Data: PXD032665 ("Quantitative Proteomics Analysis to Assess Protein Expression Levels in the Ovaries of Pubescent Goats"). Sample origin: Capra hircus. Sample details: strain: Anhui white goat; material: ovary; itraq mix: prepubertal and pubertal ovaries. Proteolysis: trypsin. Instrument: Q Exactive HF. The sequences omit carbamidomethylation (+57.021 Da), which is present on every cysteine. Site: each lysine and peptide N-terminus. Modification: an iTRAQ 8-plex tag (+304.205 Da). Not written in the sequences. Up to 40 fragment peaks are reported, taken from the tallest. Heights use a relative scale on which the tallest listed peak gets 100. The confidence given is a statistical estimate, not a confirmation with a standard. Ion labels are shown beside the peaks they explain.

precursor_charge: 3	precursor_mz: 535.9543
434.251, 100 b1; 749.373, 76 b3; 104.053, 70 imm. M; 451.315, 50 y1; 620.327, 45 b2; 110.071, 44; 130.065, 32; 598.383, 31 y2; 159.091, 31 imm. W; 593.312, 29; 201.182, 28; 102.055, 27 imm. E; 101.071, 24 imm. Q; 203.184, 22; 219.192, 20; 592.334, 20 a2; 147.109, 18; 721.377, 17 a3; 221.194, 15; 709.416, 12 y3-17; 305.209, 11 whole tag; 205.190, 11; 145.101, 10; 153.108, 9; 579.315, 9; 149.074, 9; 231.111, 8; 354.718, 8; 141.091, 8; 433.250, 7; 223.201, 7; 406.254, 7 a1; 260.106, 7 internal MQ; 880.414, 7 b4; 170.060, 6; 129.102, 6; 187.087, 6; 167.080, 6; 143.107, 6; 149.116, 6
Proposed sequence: EWEMQFK [99%]
Modified residues: only the fixed ones; Calculated monoisotopic mass: 1604.8482 Da; Precursor error: -4.4 ppm; Matched intensity: 62%; Bonds covered: 6 of 6; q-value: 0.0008; Residues whose order the peaks leave open: none